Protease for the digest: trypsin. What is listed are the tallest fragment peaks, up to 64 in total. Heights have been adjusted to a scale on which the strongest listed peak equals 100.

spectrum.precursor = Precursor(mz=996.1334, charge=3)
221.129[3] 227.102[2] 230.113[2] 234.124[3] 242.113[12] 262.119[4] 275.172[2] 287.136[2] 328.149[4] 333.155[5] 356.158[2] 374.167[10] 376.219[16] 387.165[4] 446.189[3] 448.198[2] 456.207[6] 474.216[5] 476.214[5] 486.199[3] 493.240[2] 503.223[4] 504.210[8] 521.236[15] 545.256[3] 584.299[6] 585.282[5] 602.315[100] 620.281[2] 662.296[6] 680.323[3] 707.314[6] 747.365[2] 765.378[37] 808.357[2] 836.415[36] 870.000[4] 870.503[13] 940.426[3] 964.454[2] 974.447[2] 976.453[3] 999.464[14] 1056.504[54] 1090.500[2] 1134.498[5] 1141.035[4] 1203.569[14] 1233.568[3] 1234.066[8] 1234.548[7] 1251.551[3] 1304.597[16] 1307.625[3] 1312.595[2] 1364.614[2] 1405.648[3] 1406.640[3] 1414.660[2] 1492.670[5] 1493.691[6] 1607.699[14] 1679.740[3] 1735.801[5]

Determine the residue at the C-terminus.
Lysine (K).

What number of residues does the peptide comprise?
26 amino acid residues.

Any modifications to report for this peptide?
None.

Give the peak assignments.
mz,ion
275.17,y2 +QK
376.22,y3 +T
602.32,y5 +PE
765.38,y6 +Y
836.42,y7 +A
999.46,y8 +Y
1056.50,y9 +G
1203.57,y10 +F
1304.60,y11 +T
1405.65,y12 +T
1492.67,y13 +S
1607.70,y14 +D
1735.80,y15 +K
1233.57,y21++
374.17,b4
521.24,b5 +F
707.31,b6 +W
808.36,b7 +T
1251.55,b11
584.30,y5-H2O
585.28,y5-NH3
747.37,y6-H2O
242.11,b3-H2O
356.16,b4-H2O
503.22,b5-H2O
504.21,b5-NH3
1134.50,b10-H2O
1234.55,b11-NH3
493.24,a5
1493.69,parent++
227.10,int. PE
230.11,int. TQ
234.12,int. NF-CO
262.12,int. NF
287.14,int. TAN
328.15,int. PET
333.16,int. ANF
446.19,int. TSEQ
448.20,int. NFW
456.21,int. PETQ
1406.64,y12 13C

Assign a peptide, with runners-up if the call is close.
STANFWTSEQVKDSTTFGYAYPETQK, probability 99%

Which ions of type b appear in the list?
b4, b5, b6, b7 and b11.

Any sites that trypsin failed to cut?
1 found, after K12.

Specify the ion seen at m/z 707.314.
m/z 707.314 is b6: the first 6 residues (STANFW), charge 1+.

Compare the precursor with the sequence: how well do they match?
theoretical_mz=996.1296; error=+3.9 ppm.